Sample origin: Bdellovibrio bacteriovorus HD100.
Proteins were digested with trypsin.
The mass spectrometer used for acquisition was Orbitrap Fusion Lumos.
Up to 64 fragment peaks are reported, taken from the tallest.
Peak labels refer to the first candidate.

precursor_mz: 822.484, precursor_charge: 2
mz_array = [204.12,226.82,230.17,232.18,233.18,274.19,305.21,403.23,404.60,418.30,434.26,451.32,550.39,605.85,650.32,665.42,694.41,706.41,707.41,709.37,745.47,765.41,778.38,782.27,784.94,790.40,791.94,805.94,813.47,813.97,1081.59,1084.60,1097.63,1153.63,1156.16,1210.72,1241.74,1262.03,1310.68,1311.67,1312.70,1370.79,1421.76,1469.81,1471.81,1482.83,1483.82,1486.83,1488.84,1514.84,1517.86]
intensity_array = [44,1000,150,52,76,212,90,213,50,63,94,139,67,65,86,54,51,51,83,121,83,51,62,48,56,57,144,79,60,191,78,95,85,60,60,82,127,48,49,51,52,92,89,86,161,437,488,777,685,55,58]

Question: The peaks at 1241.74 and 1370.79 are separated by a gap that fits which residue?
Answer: It works out to 129.05, which fits glutamate (E) (residue mass 129.04).

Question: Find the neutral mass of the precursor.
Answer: 1642.953 Da, which is the difference m/z − 1.00728 multiplied by 2.

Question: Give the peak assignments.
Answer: y2 = 274.19; cleaved tag = 305.21; y3 = 403.23; b1 = 434.26; y7^2+ = 605.85; b3 = 694.41; precursor-18^2+ = 813.47; precursor-17^2+ = 813.97; y6 = 1097.63; y7 = 1210.72; b5 = 1241.74; b6 = 1370.79

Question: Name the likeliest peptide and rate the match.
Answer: [TMTpro]-ELFK[TMTpro]DEVR
Certainty: 0.90
Alternatives: n/a

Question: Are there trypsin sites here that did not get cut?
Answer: 1 found, after K4.